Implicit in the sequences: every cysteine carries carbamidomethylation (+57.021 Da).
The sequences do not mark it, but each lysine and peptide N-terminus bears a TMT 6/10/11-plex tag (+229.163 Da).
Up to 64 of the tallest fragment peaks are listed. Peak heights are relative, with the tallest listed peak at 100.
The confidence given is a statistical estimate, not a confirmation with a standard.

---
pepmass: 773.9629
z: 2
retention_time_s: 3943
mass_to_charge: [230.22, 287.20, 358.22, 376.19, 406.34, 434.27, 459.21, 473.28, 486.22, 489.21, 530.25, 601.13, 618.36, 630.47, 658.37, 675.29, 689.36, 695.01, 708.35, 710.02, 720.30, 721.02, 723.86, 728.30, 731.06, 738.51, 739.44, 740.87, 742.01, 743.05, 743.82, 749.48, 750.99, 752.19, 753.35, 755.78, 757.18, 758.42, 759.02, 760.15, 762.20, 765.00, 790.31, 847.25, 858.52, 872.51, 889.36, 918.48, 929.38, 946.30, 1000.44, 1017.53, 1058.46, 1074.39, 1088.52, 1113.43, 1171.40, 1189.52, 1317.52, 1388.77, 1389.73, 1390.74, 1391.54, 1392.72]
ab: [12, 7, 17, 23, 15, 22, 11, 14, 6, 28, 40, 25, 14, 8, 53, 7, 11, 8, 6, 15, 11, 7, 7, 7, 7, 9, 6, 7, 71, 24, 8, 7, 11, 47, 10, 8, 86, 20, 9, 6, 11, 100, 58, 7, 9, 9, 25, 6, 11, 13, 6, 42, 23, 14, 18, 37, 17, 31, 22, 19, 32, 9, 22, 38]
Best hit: QTAQISAELK
Confidence: 99%
Molecular formula: C62[13C]8H121N15[15N]2O21
Mass error: -1.3 ppm
Intensity explained: 39%
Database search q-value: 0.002
Source protein: Oxidoreductase NAD-binding domain-containing protein 1 (Oxnad1, Q8VE38)
Taxon: Mus musculus
Order taken from the database: I5-S6
Identified fragments: 358.22 -> b1 or y1-H2O | 376.19 -> y1 | 459.21 -> b2 | 489.21 -> y2 | 530.25 -> b3 | 618.36 -> y3 | 630.47 -> a4 | 658.37 -> b4 | 689.36 -> y4 | 765.00 -> precursor-H2O++ | 858.52 -> b6 | 872.51 -> y6-NH3 | 889.36 -> y6 | 929.38 -> b7 | 1000.44 -> y7-NH3 | 1017.53 -> y7 | 1058.46 -> b8 | 1088.52 -> y8 | 1171.40 -> b9 | 1189.52 -> y9

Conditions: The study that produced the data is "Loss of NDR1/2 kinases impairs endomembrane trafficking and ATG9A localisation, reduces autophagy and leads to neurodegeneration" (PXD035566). The biological source of the sample is Mus musculus. Sample conditions: strain: C57BL/6J background; material: hippocampus; time: postnatal day 20; extract: total proteome (phospho-enrichment flow-through), high-pH reversed-phase fraction; tmt mix: 5 control and 5 Ndr1/2 double knockout hippocampi; fraction: high-pH fraction 4. Proteins were subjected to digestion with trypsin. The fragmentation method was CID, and the measurements were made on Orbitrap Eclipse. Expect fragment mass errors of up to 0.5 m/z.